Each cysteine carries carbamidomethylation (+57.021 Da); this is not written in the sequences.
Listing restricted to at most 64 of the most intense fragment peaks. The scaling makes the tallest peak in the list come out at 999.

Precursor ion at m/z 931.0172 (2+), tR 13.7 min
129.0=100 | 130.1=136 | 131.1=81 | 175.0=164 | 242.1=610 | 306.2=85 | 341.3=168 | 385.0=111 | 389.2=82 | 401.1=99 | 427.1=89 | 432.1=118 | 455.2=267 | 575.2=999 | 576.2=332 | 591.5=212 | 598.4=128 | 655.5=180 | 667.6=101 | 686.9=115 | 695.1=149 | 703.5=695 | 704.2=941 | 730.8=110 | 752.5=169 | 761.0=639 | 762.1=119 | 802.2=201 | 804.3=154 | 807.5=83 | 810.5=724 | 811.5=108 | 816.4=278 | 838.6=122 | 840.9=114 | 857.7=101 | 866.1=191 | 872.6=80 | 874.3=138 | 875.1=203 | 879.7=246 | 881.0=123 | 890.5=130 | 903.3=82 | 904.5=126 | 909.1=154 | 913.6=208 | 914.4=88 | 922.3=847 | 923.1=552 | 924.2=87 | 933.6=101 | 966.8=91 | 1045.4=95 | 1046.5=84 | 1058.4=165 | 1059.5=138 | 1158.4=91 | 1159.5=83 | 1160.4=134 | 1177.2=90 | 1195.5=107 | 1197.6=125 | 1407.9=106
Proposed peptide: IQVNPNHEIIKPTTTR
Match confidence: near certain
Other contenders: n/a
Chemical formula: C81H137N25O25
Calculated mass: 1860.0217 Da
Precursor error: -1.0 ppm
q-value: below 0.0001
Source protein: DnaJ protein homolog 1 (DnaJ-1, Q24133)
Position in protein: 274-289
Organism: Drosophila melanogaster
Neutral mass: 1860.020 Da
Fragment matches:
129.0=100 "?" | 130.1=136 "?" | 131.1=81 "?" | 175.0=164 "y1" | 242.1=610 "b2" | 306.2=85 "?" | 341.3=168 "b3" | 385.0=111 "?" | 389.2=82 "?" | 401.1=99 "?" | 427.1=89 "?" | 432.1=118 "?" | 455.2=267 "b4" | 575.2=999 "y5" | 576.2=332 "y5 13C" | 591.5=212 "?" | 598.4=128 "y10²⁺" | 655.5=180 "y11²⁺" | 667.6=101 "?" | 686.9=115 "?" | 695.1=149 "?" | 703.5=695 "y6" | 704.2=941 "y12²⁺" | 730.8=110 "?" | 752.5=169 "?" | 761.0=639 "y13²⁺" | 762.1=119 "?" | 802.2=201 "?" | 804.3=154 "?" | 807.5=83 "?" | 810.5=724 "y14²⁺" | 811.5=108 "?" | 816.4=278 "y7" | 838.6=122 "?" | 840.9=114 "?" | 857.7=101 "?" | 866.1=191 "?" | 872.6=80 "?" | 874.3=138 "y15²⁺" | 875.1=203 "?" | 879.7=246 "?" | 881.0=123 "?" | 890.5=130 "?" | 903.3=82 "?" | 904.5=126 "?" | 909.1=154 "?" | 913.6=208 "?" | 914.4=88 "b8-H2O" | 922.3=847 "prec-H2O²⁺" | 923.1=552 "?" | 924.2=87 "?" | 933.6=101 "?" | 966.8=91 "?" | 1045.4=95 "b9" | 1046.5=84 "?" | 1058.4=165 "?" | 1059.5=138 "?" | 1158.4=91 "?" | 1159.5=83 "?" | 1160.4=134 "?" | 1177.2=90 "?" | 1195.5=107 "y10" | 1197.6=125 "?" | 1407.9=106 "?"

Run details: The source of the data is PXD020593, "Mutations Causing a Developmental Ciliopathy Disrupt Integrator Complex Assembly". Species listed for the study: Drosophila melanogaster and Homo sapiens. Conditions of this sample: strain: S2. Peptides were generated by digestion with trypsin. Analysis was carried out on Orbitrap Fusion. MS2 resolution: low (0.5 m/z tolerance).